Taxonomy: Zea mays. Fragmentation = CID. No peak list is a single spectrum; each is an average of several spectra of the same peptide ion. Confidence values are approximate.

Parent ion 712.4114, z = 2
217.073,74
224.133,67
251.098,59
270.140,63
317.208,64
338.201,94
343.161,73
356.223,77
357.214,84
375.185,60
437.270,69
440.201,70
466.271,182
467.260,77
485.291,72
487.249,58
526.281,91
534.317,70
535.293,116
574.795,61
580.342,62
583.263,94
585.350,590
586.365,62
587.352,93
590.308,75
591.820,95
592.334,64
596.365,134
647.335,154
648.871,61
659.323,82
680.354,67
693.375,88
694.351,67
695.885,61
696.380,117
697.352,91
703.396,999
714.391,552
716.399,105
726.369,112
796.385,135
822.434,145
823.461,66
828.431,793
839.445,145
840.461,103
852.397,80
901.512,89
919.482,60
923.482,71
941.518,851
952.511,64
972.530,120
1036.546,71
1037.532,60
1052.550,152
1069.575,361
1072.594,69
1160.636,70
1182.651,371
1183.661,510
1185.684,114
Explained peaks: {"y(5)": 585.350, "y(6) +E": 714.391, "y(7) +N": 828.431, "y(8) +L": 941.518, "y(9) +Q": 1069.575, "y(9)^2": 535.293, "y(10) +L": 1182.651, "b(5)": 596.365, "b(7) +NE": 839.445, "y(6)-H2O": 696.380, "y(9)-NH3": 1052.550, "y(9)-H2O^2": 526.281, "b(2)-H2O": 224.133, "b(3)-NH3": 338.201, "b(6)-NH3": 693.375, "b(8)-NH3": 919.482, "precursor-H2O^2": 703.396, "b(7)+i": 840.461, "y(10)+i": 1183.661}
Potential peptides:
1) QILQLNEPIEVK, probability 0.99
PTMs: none; Calculated mass: 1422.8082 Da; Cleavages seen: 6 of 11